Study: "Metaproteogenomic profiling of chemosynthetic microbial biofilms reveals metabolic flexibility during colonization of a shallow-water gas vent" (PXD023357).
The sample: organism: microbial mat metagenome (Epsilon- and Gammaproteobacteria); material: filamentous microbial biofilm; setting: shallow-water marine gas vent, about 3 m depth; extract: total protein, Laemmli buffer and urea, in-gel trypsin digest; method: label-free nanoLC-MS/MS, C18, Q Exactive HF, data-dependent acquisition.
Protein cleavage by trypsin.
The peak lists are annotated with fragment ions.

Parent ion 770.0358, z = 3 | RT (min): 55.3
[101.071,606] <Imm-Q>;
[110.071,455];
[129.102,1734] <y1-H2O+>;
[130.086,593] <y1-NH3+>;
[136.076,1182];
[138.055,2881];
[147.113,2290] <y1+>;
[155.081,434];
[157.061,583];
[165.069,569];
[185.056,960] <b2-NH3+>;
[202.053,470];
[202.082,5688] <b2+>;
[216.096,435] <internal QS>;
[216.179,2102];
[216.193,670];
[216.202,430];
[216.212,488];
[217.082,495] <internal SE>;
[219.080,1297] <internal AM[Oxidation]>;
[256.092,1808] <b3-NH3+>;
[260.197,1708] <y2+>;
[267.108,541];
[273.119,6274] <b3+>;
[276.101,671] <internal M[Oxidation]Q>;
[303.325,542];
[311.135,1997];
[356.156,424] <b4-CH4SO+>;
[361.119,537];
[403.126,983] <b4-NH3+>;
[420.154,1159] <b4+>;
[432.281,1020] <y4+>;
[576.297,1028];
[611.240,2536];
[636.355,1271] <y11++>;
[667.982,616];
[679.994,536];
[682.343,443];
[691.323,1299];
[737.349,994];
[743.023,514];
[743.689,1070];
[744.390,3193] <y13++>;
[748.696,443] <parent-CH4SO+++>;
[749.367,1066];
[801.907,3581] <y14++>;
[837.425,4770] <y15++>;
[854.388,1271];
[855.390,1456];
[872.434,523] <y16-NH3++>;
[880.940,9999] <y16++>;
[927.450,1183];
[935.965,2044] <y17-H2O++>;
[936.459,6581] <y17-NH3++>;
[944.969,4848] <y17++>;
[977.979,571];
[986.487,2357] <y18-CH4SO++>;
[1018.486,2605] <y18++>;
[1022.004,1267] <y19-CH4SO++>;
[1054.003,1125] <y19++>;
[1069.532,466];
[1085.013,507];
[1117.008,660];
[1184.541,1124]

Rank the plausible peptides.
SNAM[Oxidation]QSADSEAQINRQETALK
Confidence: firm

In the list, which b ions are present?
b2, b3 and b4.